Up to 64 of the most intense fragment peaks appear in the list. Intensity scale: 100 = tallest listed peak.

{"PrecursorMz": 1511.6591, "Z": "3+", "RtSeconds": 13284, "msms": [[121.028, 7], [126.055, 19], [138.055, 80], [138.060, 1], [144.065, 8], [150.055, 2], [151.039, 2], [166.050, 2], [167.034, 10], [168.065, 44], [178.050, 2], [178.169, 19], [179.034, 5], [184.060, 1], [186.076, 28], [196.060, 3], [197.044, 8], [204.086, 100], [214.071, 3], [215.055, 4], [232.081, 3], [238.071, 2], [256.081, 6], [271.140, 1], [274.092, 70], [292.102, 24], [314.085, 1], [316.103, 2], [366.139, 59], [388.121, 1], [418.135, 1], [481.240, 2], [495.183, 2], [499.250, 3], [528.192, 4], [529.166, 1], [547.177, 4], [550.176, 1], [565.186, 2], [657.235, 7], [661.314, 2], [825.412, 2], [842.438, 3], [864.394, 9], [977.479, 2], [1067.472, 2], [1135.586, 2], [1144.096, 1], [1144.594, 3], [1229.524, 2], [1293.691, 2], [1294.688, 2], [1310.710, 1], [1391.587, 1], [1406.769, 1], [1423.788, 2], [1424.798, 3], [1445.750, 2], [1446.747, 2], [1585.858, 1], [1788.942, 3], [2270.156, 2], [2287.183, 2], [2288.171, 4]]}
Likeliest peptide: unassigned

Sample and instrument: Conditions of this sample: organism: Mus musculus; material: brain; treatment: untreated; extract: C18 desalting, MAX then HILIC glycopeptide enrichment. The digest was prepared with trypsin. The fragmentation method was HCD, and the measurements were made on Orbitrap Fusion Lumos.